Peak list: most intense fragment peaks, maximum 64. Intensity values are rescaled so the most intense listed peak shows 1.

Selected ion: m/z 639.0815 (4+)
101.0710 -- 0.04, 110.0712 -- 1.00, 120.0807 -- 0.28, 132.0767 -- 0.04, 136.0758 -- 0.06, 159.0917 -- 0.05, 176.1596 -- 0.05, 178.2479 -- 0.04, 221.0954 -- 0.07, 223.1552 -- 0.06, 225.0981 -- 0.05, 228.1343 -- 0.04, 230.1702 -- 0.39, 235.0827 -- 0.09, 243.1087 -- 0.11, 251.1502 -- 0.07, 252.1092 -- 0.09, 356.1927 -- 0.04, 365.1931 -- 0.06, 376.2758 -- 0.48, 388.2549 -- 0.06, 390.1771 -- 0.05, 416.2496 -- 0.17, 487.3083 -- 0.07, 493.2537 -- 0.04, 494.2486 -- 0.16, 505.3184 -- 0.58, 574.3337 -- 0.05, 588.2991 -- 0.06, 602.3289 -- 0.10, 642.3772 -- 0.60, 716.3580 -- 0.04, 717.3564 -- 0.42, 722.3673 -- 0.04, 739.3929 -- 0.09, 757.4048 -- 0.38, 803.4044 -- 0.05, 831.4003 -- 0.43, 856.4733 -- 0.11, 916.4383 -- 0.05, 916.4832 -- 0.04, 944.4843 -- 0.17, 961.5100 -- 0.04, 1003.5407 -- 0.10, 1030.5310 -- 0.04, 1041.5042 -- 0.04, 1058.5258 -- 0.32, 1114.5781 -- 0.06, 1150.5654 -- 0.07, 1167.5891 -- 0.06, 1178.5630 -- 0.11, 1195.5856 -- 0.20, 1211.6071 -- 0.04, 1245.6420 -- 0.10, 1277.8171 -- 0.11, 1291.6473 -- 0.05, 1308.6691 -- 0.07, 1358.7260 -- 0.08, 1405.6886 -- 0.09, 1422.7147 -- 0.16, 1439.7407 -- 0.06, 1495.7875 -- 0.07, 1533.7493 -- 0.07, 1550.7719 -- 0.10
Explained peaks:
m/z 376.2758: y1
m/z 505.3184: y2
m/z 642.3772: y3
m/z 757.4048: y4
m/z 856.4733: y5
m/z 1003.5407: y6
m/z 1245.6420: y8
m/z 1358.7260: y9
m/z 1495.7875: y10
m/z 416.2496: b1
m/z 602.3289: b2
m/z 717.3564: b3
m/z 831.4003: b4
m/z 944.4843: b5
m/z 1058.5258: b6
m/z 1195.5856: b7
m/z 1308.6691: b8
m/z 1422.7147: b9
m/z 1550.7719: b10
m/z 487.3083: y2-H2O
m/z 739.3929: y4-H2O
m/z 1114.5781: y7-NH3
m/z 1041.5042: b6-NH3
m/z 1178.5630: b7-NH3
m/z 1291.6473: b8-NH3
m/z 1405.6886: b9-NH3
m/z 1533.7493: b10-NH3
m/z 388.2549: a1
m/z 574.3337: a2
m/z 803.4044: a4
m/z 916.4832: a5
m/z 1030.5310: a6
m/z 1167.5891: a7
m/z 223.1552: HL-CO internal
m/z 228.1343: NL internal
m/z 243.1087: NQ internal
m/z 251.1502: HL internal
m/z 252.1092: NH internal
m/z 356.1927: LNQ internal
m/z 365.1931: LNH internal
m/z 390.1771: NQF internal
m/z 493.2537: HLNQ internal
m/z 101.0710: imm Q
m/z 110.0712: imm H
m/z 120.0807: imm F
m/z 159.0917: imm W
m/z 230.1702: whole tag
Candidate: [+229.1629]-WWDNLNHLNQFVDHEK[+229.1629]
Chance of being right: 0.99
Runners-up: none
Modified residues: a TMT 6/10/11-plex tag on the N-terminus and a TMT 6/10/11-plex tag on K16
Formula: C112[13C]8H171N29[15N]2O31
Calculated mass: 2552.2966 Da
Cleavages seen: 15 of 15
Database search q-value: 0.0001
Measured neutral mass: 2552.297 Da
Order not shown by the fragments: none

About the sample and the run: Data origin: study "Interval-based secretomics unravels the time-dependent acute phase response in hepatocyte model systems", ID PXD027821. Sample species: Homo sapiens. Conditions of this sample: material: secretome (cell culture supernatant). Proteolysis was carried out with trypsin. For these measurements the instrument was Q Exactive.